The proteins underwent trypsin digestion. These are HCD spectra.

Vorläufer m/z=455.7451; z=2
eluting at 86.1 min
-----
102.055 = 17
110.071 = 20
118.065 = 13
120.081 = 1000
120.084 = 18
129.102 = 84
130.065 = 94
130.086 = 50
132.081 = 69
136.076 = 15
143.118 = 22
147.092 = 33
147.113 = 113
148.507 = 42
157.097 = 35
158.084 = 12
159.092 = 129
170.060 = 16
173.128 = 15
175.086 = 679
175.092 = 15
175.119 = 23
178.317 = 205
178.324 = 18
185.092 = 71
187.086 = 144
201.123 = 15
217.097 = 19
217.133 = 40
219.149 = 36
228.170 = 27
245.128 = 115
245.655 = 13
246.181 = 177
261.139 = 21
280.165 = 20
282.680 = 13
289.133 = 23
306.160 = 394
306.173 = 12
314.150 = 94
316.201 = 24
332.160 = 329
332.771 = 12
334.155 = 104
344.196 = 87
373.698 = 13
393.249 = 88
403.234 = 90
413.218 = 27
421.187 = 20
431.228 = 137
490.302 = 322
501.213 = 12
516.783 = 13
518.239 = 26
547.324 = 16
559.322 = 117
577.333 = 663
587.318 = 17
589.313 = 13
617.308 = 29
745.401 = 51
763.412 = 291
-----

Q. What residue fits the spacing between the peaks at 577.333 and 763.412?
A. With a residue mass of 186.079, tryptophan (W) matches the gap of 186.079.

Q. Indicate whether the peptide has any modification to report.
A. No, none.

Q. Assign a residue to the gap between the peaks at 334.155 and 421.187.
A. Difference 87.032, in line with serine (S) (residue mass 87.032).

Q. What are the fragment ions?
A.
  147.113 y1
  246.181 y2
  393.249 y3
  490.302 y4
  245.655 y4++
  577.333 y5
  763.412 y6
  334.155 b2
  421.187 b3
  518.239 b4
  129.102 y1-H2O
  130.086 y1-NH3
  228.170 y2-H2O
  559.322 y5-H2O
  280.165 y5-H2O++
  745.401 y6-H2O
  373.698 y6-NH3++
  306.160 a2
  157.097 SP-CO internal
  185.092 SP internal
  217.133 PF-CO internal
  245.128 PF internal
  314.150 SPF-H2O internal
  332.160 SPF internal
  344.196 PFV internal
  431.228 SPFV internal
  120.081 imm F
  159.092 imm W

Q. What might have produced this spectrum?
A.
1. FWSPFVK: high

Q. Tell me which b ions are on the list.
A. b2, b3 and b4.